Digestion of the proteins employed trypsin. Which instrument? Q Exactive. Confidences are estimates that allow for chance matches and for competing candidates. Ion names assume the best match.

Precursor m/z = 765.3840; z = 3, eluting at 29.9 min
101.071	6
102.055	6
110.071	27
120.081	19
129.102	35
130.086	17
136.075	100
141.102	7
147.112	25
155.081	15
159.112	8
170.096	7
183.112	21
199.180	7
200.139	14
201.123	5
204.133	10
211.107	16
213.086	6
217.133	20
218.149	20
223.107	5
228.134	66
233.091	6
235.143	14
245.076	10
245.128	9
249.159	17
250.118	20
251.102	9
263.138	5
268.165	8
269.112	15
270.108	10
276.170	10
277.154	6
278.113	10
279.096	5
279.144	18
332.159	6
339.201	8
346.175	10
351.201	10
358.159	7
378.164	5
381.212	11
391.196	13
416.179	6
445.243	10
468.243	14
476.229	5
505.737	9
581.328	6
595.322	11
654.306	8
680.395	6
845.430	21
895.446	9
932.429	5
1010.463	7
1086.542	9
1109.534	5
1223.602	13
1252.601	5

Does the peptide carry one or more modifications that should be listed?
Nope.

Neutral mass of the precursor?
Applying (m/z − 1.00728) × 3 yields 2293.130 Da.

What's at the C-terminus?
Lysine (K).

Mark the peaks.
147.11  y1 +K
218.15  y2 +A
381.21  y3 +Y
468.24  y4 +S
581.33  y5 +L
680.40  y6 +V
1086.54  y9 +YQD
1223.60  y10 +H
845.43  y15(2+)
228.13  b2 +IN
391.20  b3 +Y
129.10  y1-H2O
130.09  y1-NH3
201.12  y2-NH3
211.11  b2-NH3
200.14  a2
155.08  int. PG
213.09  int. DP
223.11  int. SY-CO
233.09  int. SY-H2O
235.14  int. YV-CO
250.12  int. NY-CO
251.10  int. SY
263.14  int. YV
268.17  int. PGL
270.11  int. DPG
278.11  int. NY
339.20  int. PGLA
378.16  int. YVD
101.07  immonium Q
110.07  immonium H
136.08  immonium Y

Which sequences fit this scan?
{"INYVDPGLAQHYQDVLSYAK": "99%"}

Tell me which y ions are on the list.
y1, y2, y3, y4, y5, y6, y9, y10 and y15.

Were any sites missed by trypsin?
Zero.

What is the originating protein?
IQ motif containing GTPase activating protein 2 (IQGAP2, F6V6L8), residues 481 to 500.